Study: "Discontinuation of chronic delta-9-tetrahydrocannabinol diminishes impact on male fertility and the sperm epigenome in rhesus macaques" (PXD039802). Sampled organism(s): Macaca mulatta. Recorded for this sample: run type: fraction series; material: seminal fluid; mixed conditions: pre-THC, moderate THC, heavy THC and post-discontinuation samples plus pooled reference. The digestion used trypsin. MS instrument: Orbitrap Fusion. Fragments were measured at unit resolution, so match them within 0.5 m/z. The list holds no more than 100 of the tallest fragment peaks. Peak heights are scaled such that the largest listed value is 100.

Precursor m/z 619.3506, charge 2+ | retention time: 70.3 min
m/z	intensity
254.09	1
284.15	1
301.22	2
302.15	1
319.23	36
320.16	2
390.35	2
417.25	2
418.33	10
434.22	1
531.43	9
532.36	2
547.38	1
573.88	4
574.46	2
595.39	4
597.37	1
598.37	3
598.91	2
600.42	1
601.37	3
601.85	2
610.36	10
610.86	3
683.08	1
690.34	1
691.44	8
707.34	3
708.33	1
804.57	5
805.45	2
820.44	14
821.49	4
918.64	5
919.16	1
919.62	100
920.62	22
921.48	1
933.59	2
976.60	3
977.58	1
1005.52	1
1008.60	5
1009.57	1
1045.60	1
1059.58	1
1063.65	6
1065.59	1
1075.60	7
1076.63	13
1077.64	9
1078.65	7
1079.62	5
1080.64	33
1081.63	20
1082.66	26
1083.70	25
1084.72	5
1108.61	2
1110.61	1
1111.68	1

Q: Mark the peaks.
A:
y3+ 319.23
y4-NH3+ 417.25
b1+ 418.33
b2+ 531.43
b2+ isotope 532.36
precursor-H2O++ 610.36
b3+ 691.44
y6+ 707.34
y6+ isotope 708.33
b4+ 804.57
b4+ isotope 805.45
y7+ 820.44
y7+ isotope 821.49
b5+ 919.62
b5+ isotope 920.62
b6+ 976.60
b6+ isotope 977.58
b7+ 1063.65

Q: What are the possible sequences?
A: [TMTpro]-LLC[Carbamidomethyl]LDGSR
Estimated probability: 99%

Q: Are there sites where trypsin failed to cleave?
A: Missed cleavages: none.